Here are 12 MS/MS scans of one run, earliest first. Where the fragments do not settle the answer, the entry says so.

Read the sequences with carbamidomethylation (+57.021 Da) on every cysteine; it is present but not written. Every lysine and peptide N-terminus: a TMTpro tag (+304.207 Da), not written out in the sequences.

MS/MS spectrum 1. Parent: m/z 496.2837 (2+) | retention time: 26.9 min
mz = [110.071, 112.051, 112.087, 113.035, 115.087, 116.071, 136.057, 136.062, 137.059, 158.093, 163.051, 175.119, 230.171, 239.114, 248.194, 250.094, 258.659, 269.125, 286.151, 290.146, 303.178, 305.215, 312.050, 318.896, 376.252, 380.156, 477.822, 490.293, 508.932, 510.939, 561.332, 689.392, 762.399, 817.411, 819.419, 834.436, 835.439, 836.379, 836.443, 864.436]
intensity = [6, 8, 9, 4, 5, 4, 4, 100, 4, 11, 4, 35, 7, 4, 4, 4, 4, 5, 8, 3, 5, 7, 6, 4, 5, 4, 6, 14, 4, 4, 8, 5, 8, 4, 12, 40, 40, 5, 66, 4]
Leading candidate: unidentified

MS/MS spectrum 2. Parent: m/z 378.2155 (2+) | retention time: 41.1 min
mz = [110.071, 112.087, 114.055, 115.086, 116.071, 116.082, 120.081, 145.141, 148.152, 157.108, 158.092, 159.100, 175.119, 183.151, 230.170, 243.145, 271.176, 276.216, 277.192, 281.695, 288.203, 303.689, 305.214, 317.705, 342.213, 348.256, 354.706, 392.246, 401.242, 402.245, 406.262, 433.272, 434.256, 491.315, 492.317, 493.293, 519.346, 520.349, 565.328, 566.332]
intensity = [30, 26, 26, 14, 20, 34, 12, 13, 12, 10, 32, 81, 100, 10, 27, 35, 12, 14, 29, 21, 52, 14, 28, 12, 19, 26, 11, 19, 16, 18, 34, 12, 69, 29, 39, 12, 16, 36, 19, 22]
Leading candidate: unidentified

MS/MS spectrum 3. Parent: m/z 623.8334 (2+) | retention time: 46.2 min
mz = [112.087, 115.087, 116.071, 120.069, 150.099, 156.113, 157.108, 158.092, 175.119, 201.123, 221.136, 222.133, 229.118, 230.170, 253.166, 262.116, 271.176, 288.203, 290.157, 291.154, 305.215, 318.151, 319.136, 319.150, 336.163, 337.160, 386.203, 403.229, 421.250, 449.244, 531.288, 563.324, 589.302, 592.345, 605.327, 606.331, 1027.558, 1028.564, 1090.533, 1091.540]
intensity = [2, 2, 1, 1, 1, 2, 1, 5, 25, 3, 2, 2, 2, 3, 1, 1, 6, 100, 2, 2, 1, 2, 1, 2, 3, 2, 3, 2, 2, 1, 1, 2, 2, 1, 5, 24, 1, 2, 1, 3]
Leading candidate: unassigned

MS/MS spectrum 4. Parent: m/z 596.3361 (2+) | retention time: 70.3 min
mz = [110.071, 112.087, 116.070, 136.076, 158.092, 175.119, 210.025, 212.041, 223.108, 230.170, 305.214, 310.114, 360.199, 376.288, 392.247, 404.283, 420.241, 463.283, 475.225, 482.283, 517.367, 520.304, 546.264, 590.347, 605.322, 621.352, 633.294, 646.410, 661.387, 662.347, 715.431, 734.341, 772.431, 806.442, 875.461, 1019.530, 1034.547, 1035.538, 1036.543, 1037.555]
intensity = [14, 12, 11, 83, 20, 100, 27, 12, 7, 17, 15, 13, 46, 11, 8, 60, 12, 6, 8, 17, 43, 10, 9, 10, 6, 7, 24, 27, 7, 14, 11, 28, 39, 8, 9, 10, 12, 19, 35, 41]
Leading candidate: DLGAQLDR
P(correct): 50%
Other contenders: none found
Annotated peaks:
- y1, 175.119
- y7, 772.431
- y1-NH3, 158.092
- tag ion, 305.214
- Imm-R-NH3, 112.087
- b1, 420.241
- b3, 590.347
- a1, 392.247
- b4, 661.387
Likely interfering peptide: VIECSYTSADGQR (3+, m/z 597.30): y3 360.199, y4 475.225, b2 517.367, y5 546.264, y6 633.294, b3 646.410, y7 734.341, b4 806.442

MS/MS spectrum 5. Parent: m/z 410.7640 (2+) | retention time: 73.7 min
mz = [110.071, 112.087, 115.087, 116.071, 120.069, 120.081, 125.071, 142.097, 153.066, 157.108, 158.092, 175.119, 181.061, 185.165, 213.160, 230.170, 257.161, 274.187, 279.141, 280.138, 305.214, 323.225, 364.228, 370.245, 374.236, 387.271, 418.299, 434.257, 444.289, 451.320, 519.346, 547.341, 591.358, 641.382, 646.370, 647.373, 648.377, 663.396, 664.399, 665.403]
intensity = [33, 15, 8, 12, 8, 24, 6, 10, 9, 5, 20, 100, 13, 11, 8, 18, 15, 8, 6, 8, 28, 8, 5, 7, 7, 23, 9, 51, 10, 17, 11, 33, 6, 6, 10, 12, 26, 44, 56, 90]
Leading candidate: no peptide assigned

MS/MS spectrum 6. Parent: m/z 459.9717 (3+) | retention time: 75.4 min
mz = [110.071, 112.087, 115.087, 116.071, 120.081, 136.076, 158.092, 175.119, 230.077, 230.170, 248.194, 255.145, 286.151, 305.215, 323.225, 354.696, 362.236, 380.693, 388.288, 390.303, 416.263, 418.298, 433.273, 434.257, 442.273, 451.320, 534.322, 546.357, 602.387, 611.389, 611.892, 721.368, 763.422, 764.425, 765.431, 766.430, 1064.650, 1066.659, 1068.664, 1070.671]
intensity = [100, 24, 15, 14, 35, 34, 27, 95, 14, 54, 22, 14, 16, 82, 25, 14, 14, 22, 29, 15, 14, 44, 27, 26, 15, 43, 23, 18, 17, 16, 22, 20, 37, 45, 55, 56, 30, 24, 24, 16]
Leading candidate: no reliable match

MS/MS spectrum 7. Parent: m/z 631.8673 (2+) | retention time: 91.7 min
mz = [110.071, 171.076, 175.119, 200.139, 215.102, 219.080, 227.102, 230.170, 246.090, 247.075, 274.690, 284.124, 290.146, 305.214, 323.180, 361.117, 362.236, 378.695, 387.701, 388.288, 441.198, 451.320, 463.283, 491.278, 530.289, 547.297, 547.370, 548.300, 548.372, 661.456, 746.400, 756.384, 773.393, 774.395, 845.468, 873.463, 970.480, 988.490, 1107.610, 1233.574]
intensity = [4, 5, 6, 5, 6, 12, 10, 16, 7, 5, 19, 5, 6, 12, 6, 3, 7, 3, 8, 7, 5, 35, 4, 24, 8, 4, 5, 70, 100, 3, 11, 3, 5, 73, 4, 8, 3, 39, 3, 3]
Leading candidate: unassigned
Some peaks fit a peptide that may have been co-isolated: GEGPEVDMNLPK (3+, m/z 632.01): y1 451.320, b2 491.278, b3 548.300, y2 548.372, y3 661.456, b5 774.395, b6 873.463, b7 988.490, b9 1233.574

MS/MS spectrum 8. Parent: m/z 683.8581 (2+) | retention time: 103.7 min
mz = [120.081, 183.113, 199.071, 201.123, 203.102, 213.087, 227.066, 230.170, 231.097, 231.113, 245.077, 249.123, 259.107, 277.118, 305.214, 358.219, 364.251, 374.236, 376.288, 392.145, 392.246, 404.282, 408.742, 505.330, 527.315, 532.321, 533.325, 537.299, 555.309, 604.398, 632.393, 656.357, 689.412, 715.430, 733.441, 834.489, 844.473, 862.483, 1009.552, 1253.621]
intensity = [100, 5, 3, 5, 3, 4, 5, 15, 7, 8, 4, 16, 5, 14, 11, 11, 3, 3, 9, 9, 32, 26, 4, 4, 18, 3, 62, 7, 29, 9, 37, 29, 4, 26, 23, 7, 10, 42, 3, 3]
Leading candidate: VTVETEDNR
P(correct): 45%
Other contenders: none found
Annotated peaks:
- b1, 404.282
- b4-H2O, 715.430
- b4, 733.441
- tag ion, 305.214
- a1, 376.288
- b3, 604.398
- b5, 834.489
- b2, 505.330

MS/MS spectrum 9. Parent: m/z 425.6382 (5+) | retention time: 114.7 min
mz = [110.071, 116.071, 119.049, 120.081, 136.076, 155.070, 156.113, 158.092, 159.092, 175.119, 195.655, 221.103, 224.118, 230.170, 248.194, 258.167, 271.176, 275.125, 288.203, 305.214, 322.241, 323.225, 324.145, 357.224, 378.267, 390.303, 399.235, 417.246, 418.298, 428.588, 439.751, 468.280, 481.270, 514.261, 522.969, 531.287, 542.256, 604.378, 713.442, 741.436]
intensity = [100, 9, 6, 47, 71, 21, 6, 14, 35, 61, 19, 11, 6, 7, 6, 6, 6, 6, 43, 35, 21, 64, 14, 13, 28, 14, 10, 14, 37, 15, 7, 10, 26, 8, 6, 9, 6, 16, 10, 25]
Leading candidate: none found

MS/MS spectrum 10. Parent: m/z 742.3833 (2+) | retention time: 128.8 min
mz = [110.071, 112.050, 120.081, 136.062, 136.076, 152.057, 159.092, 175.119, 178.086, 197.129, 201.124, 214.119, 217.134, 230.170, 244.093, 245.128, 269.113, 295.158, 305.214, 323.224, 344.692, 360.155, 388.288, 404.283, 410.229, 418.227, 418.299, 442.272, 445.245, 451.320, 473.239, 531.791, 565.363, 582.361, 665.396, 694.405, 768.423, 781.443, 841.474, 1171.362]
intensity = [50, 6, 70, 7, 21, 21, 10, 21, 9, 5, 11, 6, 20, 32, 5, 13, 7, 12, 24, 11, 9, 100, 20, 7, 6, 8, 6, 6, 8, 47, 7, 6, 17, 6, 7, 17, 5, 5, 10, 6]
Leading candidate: unidentified

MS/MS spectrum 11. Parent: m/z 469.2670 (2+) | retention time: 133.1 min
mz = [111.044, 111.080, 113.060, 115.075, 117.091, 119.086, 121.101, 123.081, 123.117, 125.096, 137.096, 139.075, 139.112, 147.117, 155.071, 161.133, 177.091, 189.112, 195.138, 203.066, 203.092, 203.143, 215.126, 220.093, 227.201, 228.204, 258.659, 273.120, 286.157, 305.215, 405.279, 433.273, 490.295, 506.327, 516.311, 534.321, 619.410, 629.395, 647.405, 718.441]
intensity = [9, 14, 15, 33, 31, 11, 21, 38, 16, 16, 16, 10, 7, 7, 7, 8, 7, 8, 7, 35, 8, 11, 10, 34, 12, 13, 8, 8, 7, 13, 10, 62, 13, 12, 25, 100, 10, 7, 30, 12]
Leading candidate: not identified

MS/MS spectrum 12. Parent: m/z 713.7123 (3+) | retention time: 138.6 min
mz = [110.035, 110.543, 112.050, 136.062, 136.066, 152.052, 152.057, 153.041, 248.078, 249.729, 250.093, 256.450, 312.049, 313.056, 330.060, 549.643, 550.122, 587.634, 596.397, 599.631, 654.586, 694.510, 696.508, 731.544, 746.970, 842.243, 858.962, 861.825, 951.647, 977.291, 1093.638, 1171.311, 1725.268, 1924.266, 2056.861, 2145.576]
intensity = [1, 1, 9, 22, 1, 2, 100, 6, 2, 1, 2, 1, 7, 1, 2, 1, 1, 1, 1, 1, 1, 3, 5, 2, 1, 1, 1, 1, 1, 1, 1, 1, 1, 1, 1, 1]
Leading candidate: unidentified

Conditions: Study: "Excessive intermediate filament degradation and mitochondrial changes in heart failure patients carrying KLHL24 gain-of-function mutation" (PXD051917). Organism: Homo sapiens. Cardiomyocytes were lysed in SDS, reduced, alkylated, digested with trypsin, labelled with TMTpro, pooled and split into 20 high-pH fractions. FFPE heart tissue was digested label-free. Both were run on nanoLC C18 with Orbitrap Exploris 480 DDA. Protein cleavage by trypsin. Spectra from Orbitrap Exploris 480, fragmentation method HCD.